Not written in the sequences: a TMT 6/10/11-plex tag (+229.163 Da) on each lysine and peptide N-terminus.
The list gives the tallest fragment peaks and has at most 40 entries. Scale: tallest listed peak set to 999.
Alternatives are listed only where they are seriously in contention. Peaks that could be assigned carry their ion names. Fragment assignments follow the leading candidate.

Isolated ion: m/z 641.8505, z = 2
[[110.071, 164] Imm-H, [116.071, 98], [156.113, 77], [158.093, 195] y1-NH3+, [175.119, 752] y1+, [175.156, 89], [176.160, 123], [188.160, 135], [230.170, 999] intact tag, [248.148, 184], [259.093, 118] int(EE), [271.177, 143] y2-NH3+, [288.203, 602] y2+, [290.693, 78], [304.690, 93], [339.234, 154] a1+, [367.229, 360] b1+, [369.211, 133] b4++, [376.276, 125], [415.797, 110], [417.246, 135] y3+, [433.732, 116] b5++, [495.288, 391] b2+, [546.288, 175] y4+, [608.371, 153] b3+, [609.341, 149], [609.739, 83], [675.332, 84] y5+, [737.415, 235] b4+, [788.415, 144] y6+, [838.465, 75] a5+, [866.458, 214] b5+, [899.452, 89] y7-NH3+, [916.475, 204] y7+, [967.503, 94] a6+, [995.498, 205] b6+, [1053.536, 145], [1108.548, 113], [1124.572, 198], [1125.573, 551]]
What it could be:
1) HQLEEELR: 99%
Molecular formula: C52[13C]4H92N15[15N]O18 | Theoretical neutral mass: 1281.6880 Da | Backbone bonds with an ion: 7 of 7 | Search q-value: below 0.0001 | From protein: Targeting protein for Xklp2 (TPX2, Q9ULW0) | Location: 610-617 | Species: Homo sapiens | Precursor neutral mass: 1281.686 Da

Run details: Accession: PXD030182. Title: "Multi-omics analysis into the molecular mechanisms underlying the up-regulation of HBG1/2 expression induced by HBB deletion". The material is from Homo sapiens. Experimental condition: strain: HUDEP2; material: cells; mixed conditions: wild type and HBB knockout. Cleaved with trypsin. Acquired on LTQ Orbitrap with HCD.